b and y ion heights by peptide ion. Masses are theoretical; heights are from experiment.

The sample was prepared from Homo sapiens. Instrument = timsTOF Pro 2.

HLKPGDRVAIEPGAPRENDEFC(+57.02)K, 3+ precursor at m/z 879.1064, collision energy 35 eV
-----
> 454.2119  887 y3
> 608.8435  999 b11 2+
> 804.4475  612 b7
> 1129.0370  795 y20 2+
> 1193.0845  652 y21 2+
> 1419.6321  968 y12
-----

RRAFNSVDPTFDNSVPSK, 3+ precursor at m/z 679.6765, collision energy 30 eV
-----
> 331.1976  423 y3
> 473.7463  999 b8 2+
> 631.3409  361 y6
> 746.3679  258 y7
> 804.3817  100 b14 2+
> 853.9159  73 b15 2+
> 946.4854  273 b8
> 1091.5367  288 y10
-----

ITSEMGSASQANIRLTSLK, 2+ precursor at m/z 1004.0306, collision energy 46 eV
-----
> 448.2766  699 y4
> 562.2542  654 b5
> 717.4617  707 y6
> 864.3768  433 b9
> 1015.6259  999 y9
> 1063.4724  681 b11
> 1143.6844  575 y10
> 1230.7164  318 y11
-----

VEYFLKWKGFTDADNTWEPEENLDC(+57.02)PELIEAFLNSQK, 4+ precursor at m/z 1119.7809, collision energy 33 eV
-----
> 362.2034  608 y3
> 468.7429  509 y8 2+
> 476.2463  769 y4
> 525.2849  633 y9 2+
> 589.3304  416 y5
> 694.8746  670 y12 2+
> 736.3988  534 y6
> 774.8900  739 y13 2+
> 807.4359  583 y7
> 936.4785  472 y8
> 1049.5626  527 y9
> 1075.0095  999 y18 2+
> 1116.0259  987 b18 2+
> 1123.5359  136 y19 2+
> 1162.6466  316 y10
> 1291.6892  527 y11
> 1293.5948  509 b21 2+
> 1388.7421  168 y12
> 1407.1583  465 b23 2+
> 1544.6871  341 b25 2+
> 1663.7996  217 y14
-----

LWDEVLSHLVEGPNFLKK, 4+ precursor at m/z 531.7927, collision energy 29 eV
-----
> 402.2423  872 y7 2+
> 535.3602  623 y4
> 544.2402  302 b4
> 547.2875  630 b9 2+
> 641.3693  496 y11 2+
> 643.3086  563 b5
> 741.4274  764 y13 2+
> 790.9616  999 y14 2+
> 803.4774  396 y7
> 855.4828  704 y15 2+
> 912.9963  778 y16 2+
> 932.5200  865 y8
> 980.4836  697 b8
> 1031.5884  288 y9
> 1144.6725  476 y10
-----

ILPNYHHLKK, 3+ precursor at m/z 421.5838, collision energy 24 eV
-----
> 413.2401  487 y6 2+
> 470.2616  447 y7 2+
> 518.7880  999 y8 2+
> 525.3508  164 y4
> 575.3300  305 y9 2+
> 662.4097  229 y5
> 825.4730  312 y6
> 875.4523  193 b7
> 939.5159  276 y7
> 1036.5687  207 y8
-----

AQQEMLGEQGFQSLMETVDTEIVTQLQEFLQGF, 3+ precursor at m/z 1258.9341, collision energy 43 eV
-----
> 351.1663  771 y3
> 457.2041  692 b4
> 464.2504  252 y4
> 588.2446  708 b5
> 611.3188  787 y5
> 701.3287  448 b6
> 740.3614  378 y6
> 758.3502  464 b7
> 868.4199  535 y7
> 887.3928  496 b8
> 981.5040  999 y8
> 1015.4513  590 b9
> 1210.6102  629 y10
> 1219.5413  621 b11
> 1309.6787  401 y11
> 1347.5997  260 b12
> 1547.7158  189 b14
-----

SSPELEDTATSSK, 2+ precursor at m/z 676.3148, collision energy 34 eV
-----
> 321.1768  631 y3
> 401.1667  218 b4
> 422.2245  642 y4
> 514.2507  703 b5
> 594.3093  625 y6
> 643.2933  290 b6
> 709.3363  586 y7
> 838.3788  586 y8
> 951.4630  999 y9
> 1080.5055  257 y10
> 1177.5583  402 y11
-----